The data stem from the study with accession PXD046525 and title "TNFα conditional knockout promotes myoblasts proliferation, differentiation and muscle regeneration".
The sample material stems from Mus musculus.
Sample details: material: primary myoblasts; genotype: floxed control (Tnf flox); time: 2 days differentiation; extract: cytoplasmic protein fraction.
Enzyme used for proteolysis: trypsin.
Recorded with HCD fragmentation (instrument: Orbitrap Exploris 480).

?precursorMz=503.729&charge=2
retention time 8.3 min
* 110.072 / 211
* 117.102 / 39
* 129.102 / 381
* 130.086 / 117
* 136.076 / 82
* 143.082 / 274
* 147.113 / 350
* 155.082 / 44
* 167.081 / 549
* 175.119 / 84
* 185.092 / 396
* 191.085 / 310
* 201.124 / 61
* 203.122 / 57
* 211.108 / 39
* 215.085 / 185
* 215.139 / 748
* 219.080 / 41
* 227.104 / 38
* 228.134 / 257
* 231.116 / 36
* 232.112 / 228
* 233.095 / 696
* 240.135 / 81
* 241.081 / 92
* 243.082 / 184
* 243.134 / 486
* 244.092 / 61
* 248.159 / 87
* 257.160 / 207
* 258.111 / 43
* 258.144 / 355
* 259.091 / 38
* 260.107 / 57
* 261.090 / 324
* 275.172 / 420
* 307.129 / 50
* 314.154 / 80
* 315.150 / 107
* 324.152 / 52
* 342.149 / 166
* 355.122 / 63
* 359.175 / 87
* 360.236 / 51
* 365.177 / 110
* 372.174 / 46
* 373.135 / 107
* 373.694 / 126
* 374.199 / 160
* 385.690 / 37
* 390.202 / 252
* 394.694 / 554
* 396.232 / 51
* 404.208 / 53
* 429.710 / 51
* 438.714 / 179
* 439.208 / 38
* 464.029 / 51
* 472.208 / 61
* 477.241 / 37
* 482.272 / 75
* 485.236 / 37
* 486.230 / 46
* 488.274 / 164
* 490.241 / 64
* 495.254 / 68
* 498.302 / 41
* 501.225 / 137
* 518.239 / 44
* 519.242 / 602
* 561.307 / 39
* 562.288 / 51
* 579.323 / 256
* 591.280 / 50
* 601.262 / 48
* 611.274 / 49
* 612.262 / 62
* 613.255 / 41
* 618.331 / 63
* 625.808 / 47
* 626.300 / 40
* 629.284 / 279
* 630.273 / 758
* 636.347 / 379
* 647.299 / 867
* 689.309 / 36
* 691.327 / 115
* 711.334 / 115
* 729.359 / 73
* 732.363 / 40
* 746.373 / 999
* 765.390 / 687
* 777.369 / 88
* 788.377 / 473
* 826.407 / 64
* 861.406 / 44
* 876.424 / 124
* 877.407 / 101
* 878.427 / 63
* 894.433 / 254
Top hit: EMVQEDQK (confident)
Calculated mass: 1005.4437 Da
Species: Mus musculus
Measured neutral mass: 1005.443 Da
Residues the ladder does not order: none
Peak labels:
* 746.373 = y6
* 647.299 = y5
* 630.273 = y5-17
* 233.095 = a2
* 519.242 = y4
* 275.172 = y2
* 129.102 = y1-18
* 258.144 = y2-17
* 147.113 = y1
* 261.090 = b2
* 629.284 = y5-18
* 390.202 = y3
* 257.160 = y2-18
* 243.082 = b2-18
* 342.149 = b3-18
* 501.225 = y4-18
* 130.086 = y1-17
* 365.177 = y6-17^2
* 373.135 = internal QED
* 315.150 = y5-18^2
* 877.407 = y7
* 359.175 = internal MVQ
* 355.122 = internal QED-18
* 324.152 = y5^2
* 439.208 = y7^2